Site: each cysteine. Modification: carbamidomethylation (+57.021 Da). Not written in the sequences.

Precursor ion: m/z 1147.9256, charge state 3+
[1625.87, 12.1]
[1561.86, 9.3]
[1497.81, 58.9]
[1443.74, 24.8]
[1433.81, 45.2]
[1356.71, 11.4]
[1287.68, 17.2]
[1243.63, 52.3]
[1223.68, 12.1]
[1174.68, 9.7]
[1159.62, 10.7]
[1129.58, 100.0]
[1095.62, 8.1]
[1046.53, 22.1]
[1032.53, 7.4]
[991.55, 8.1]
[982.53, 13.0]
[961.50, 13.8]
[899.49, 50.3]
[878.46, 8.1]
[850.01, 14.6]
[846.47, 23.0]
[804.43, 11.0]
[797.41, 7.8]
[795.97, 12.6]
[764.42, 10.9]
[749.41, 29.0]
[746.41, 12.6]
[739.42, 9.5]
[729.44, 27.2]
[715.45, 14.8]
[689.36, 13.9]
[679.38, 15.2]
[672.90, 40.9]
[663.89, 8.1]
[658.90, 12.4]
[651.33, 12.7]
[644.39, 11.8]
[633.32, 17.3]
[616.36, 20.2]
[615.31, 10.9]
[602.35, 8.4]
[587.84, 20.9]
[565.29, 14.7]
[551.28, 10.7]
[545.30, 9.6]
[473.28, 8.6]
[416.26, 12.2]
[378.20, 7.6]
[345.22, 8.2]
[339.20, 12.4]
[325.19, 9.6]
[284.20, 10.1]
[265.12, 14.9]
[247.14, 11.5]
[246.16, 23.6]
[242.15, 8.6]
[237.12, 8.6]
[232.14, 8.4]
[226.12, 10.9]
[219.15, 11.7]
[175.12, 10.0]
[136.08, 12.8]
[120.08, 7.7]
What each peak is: 1129.58 y11, 1243.63 y12, 1443.74 y14, 246.16 y2, 846.47 y8, 633.32 b6-H2O, 265.12 b2, 565.29 y11++, 961.50 y9, 136.08 immonium Y, 651.33 b6, 746.41 b7-H2O, 416.26 y4, 1356.71 y13, 764.42 b7, 284.20 internal-GII, 175.12 y1, 325.19 internal-LNP, 545.30 y5, 237.12 a2, 242.15 internal-ALG, 345.22 y3, 878.46 b9, 991.55 b10, 378.20 b3, 1032.53 y10
Suggested sequence: TYITTALGGICGIIGSAYSVSLNPADSTLEAVAR
Est. probability: 99%
Molecular formula: C150H245N39O51S
Theoretical neutral mass: 3440.7497 Da
Error: +1.5 ppm
Bonds covered: 18 of 33
Observed mass: 3440.755 Da
Residues the ladder does not order: T1-Y2, T4-A6, C11-V20, S27-L29
Another precursor seems to contribute: VFPPNLEKPTLAIIGLIQPLGAIM[Oxidation]PISELQGR/3 at m/z 1147.99, with 232.14 y2, 247.14 b2, 473.28 y4, 689.36 y6, 797.41 b7, 899.49 y8, 1046.53 y9, 1159.62 y10, 1497.81 y14, 1625.87 y15

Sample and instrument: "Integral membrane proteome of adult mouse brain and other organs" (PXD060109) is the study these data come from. Sample species: Mus musculus. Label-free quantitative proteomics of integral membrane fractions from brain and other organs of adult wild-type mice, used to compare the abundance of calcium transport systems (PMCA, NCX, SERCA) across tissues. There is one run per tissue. The sample: genotype: wild type; material: bladder; extract: integral membrane fraction (carbonate-extracted); time: adult. The proteins were cleaved with trypsin.